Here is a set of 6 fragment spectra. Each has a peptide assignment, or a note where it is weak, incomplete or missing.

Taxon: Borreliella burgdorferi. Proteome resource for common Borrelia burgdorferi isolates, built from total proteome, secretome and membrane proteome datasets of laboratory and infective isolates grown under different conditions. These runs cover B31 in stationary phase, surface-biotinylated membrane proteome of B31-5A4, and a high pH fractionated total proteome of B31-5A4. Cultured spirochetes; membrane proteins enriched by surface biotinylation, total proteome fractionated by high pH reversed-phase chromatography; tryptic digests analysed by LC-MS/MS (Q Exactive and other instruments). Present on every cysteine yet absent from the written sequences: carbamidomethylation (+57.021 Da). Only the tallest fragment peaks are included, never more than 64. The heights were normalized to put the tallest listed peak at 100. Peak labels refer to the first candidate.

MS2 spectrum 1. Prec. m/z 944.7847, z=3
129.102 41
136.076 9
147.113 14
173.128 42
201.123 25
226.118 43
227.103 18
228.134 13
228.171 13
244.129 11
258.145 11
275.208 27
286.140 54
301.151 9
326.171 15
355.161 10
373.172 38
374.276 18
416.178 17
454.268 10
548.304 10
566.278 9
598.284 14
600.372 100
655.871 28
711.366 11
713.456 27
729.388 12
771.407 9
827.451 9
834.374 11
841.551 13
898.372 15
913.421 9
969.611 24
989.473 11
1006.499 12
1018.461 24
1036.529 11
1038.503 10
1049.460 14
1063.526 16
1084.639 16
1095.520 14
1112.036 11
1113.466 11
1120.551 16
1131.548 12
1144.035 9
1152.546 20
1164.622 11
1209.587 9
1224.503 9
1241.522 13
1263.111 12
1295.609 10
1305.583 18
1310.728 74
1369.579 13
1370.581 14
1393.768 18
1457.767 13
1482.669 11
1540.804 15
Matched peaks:
| m/z | ion |
|---|---|
| 147.113 | y1 +K |
| 275.208 | y2 +K |
| 374.276 | y3 +V |
| 600.372 | y5 +PE |
| 713.456 | y6 +L |
| 841.551 | y7 +K |
| 969.611 | y8 +Q |
| 1084.639 | y9 +D |
| 1310.728 | y11 +PE |
| 655.871 | y11^2 |
| 1457.767 | y12 +M(+15.99) |
| 729.388 | y12^2 |
| 1038.503 | y17^2 |
| 1095.520 | y18^2 +N |
| 1209.587 | y20^2 +LN(+0.98) |
| 1295.609 | y22^2 +GD |
| 129.102 | y1-18 |
| 1393.768 | y12-64 |
| 1540.804 | y13-64 |
| 1006.499 | y17-64^2 |
| 1063.526 | y18-64^2 |
| 1144.035 | y19-18^2 |
| 286.140 | int LGD |
| 326.171 | int PEV |
| 454.268 | int PEVK |
| 598.284 | int PEDQK |
| 711.366 | int PEDQKL |
Leading candidate: (+42.01)-SLGDLN(+0.98)NDENLM(+15.99)M(+15.99)PEDQKLPEVKK
Confidence: about even, 45%
Not ruled out: (+42.01)-SLGDLNNDENLM(+15.99)M(+15.99)PEDQKLPEVKK isolated at M+1 (less likely, 35%); (+42.01)-SLGDLNN(+0.98)DENLM(+15.99)M(+15.99)PEDQKLPEVKK (less likely, 5%)
The 1 Da shift has two readings: isotope or deamidation.

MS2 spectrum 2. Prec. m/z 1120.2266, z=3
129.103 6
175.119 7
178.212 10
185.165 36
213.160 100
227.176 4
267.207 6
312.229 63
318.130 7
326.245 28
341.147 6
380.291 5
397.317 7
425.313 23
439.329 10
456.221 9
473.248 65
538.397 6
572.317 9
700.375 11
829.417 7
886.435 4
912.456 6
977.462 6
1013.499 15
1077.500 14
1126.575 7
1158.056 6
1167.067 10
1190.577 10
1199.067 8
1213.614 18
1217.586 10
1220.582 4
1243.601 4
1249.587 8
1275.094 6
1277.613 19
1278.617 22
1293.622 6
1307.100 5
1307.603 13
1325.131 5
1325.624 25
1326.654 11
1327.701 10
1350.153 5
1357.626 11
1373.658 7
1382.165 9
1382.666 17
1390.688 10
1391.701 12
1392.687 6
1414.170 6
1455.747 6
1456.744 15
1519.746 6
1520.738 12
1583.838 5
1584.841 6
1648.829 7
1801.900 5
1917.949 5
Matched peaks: nothing assigned
Leading candidate: no reliable match

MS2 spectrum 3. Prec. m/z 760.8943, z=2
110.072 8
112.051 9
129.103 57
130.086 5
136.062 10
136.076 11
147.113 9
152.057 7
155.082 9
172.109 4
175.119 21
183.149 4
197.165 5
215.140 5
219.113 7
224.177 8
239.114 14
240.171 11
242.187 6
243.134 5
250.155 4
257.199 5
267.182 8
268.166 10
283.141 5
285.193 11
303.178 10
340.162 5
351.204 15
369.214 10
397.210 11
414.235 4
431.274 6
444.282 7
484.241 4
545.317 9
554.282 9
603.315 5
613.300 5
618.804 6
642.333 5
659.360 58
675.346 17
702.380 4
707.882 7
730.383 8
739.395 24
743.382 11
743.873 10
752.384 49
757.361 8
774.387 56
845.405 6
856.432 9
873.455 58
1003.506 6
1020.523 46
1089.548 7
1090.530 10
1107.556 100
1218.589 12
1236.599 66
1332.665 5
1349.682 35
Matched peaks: nothing assigned
Leading candidate: no peptide assigned

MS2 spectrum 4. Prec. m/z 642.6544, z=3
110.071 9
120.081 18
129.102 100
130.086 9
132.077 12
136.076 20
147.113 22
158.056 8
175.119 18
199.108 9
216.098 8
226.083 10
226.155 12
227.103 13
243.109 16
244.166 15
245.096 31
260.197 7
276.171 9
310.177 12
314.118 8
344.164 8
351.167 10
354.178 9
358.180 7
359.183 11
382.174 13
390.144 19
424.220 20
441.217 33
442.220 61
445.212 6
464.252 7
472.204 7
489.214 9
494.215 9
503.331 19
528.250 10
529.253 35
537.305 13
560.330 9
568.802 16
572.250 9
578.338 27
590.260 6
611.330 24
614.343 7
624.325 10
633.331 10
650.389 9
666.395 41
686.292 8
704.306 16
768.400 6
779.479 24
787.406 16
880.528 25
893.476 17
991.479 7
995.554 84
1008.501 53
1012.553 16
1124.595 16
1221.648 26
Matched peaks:
| m/z | ion |
|---|---|
| 175.119 | y1 +R |
| 503.331 | y4 +SIK |
| 666.395 | y5 +Y |
| 779.479 | y6 +I |
| 880.528 | y7 +T |
| 995.554 | y8 +N(+0.98) |
| 1124.595 | y9 +E |
| 1221.648 | y10 +P |
| 611.330 | y10^2 |
| 243.109 | b2 +NQ |
| 390.144 | b3 +M(+15.99) |
| 489.214 | b4 +V |
| 590.260 | b5 +T |
| 704.306 | b6 +N |
| 226.083 | b2-17 |
| 572.250 | b5-18 |
| 686.292 | b6-18 |
| 136.076 | Y immonium |
Leading candidate: NQM(+15.99)VTNPEN(+0.98)TIYSIKR isolated at M+1
Confidence: almost certain, 99%
Not ruled out: none close

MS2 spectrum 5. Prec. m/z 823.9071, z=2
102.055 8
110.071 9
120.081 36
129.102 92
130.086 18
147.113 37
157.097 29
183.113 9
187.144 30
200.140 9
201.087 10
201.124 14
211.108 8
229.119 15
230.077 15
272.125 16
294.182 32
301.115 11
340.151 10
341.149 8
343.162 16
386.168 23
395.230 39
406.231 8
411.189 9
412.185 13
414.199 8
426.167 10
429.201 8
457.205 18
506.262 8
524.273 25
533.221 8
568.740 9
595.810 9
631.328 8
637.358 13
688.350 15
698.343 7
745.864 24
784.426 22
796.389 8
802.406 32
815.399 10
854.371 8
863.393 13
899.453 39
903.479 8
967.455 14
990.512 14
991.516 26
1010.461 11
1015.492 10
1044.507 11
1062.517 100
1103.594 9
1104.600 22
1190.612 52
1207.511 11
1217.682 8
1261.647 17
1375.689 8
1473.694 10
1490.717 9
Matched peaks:
| m/z | ion |
|---|---|
| 147.113 | y1 +K |
| 294.182 | y2 +F |
| 395.230 | y3 +T |
| 524.273 | y4 +E |
| 637.358 | y5 +L |
| 784.426 | y6 +F |
| 899.453 | y7 +D |
| 1062.517 | y8 +Y |
| 1190.612 | y9 +K |
| 595.810 | y9^2 |
| 1261.647 | y10 +A |
| 631.328 | y10^2 |
| 1375.689 | y11 +N |
| 688.350 | y11^2 |
| 1490.717 | y12 +D |
| 745.864 | y12^2 |
| 129.102 | y1-18 |
| 130.086 | y1-17 |
| 506.262 | y4-18 |
| 1044.507 | y8-18 |
| 1473.694 | y12-17 |
| 200.140 | int AK |
| 230.077 | int DN |
| 301.115 | int DNA |
| 426.167 | int YDF |
| 102.055 | E immonium |
| 120.081 | F immonium |
Leading candidate: (+42.01)-IDNAKYDFLETFK isolated at M+1
Confidence: more likely than not, 80%
Not ruled out: (+42.01)-IDN(+0.98)AKYDFLETFK (less likely, 10%)
The 1 Da shift has two readings: isotope or deamidation.

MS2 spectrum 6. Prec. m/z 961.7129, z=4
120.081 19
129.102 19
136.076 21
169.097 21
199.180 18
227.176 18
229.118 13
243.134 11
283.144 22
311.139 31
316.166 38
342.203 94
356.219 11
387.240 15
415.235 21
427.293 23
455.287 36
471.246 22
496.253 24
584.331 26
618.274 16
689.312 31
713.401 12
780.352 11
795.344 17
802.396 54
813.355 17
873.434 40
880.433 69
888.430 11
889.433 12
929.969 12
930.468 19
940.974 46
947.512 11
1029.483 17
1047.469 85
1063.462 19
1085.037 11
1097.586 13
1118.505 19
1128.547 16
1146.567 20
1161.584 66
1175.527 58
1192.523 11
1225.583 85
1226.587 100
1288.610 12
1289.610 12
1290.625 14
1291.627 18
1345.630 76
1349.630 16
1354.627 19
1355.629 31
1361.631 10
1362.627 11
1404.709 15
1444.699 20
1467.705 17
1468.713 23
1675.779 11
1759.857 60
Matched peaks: nothing assigned
Leading candidate: no reliable match